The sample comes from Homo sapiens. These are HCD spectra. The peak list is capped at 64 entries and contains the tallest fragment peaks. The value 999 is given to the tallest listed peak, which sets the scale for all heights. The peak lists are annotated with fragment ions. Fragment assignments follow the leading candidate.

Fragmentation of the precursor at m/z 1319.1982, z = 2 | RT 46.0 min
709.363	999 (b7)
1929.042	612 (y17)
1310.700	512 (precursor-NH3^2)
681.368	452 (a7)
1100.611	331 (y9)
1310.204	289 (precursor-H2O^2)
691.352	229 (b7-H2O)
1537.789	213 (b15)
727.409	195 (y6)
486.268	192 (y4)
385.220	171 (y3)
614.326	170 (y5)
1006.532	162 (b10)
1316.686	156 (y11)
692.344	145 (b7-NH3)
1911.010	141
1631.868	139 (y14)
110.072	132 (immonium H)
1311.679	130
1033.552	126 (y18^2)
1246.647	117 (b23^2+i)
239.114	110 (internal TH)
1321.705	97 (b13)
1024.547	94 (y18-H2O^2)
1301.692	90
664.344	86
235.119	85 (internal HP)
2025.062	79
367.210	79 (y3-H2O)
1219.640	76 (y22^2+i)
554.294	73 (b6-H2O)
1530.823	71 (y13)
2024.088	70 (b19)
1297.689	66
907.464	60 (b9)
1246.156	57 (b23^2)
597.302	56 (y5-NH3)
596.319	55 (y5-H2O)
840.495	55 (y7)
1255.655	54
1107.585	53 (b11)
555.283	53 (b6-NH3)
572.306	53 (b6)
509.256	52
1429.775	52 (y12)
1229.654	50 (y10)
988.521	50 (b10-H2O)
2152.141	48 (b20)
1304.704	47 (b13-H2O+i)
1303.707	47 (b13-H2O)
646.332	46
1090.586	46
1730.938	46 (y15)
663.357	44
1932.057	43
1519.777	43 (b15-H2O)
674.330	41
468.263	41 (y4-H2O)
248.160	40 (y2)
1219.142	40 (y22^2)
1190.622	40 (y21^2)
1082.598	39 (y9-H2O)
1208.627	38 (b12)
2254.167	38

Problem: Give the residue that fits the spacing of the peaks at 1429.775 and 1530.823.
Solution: For a gap of 101.048, the match is threonine (T), with residue mass 101.048.

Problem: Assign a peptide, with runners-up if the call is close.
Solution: SLGNSLHPTVTTISEPYIIQTHTK
Confidence: 99%
Not ruled out: none

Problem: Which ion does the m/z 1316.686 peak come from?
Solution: The peak at m/z 1316.686 is the ion y11, which here means the last 11 residues (SEPYIIQTHTK), charge 1+.